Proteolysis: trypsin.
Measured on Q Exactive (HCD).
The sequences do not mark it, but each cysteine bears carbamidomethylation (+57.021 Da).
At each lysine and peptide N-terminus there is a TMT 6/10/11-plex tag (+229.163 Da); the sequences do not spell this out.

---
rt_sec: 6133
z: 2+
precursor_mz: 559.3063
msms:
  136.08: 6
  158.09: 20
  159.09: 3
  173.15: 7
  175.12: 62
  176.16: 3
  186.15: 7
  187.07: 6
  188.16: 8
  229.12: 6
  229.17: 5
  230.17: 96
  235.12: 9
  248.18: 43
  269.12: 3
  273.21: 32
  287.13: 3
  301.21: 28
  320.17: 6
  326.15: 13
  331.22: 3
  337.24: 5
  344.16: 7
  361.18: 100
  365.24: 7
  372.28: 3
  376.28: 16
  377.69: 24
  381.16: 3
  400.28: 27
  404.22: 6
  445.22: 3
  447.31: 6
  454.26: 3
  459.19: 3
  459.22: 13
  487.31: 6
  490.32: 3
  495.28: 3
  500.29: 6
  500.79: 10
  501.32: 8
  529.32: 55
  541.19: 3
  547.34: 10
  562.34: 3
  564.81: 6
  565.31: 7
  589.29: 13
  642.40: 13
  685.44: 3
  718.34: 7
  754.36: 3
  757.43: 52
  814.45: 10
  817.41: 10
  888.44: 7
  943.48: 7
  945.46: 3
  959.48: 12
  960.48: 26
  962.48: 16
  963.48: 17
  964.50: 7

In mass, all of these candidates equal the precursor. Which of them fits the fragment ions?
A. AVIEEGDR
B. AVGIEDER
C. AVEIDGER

Choice C, AVEIDGER.

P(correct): 99%
Marked peaks:
y1+	175.12
y3+	361.18
y5+	589.29
y6+	718.34
y7+	817.41
b1+	301.21
b2+	400.28
b3+	529.32
b4+	642.40
b5+	757.43
b6+	814.45
y1-NH3+	158.09
y2-NH3+	287.13
y3-NH3+	344.16
y4-NH3+	459.19
a1+	273.21
a2+	372.28
a3+	501.32
internal GE	187.07
internal VE	229.12
intact tag	230.17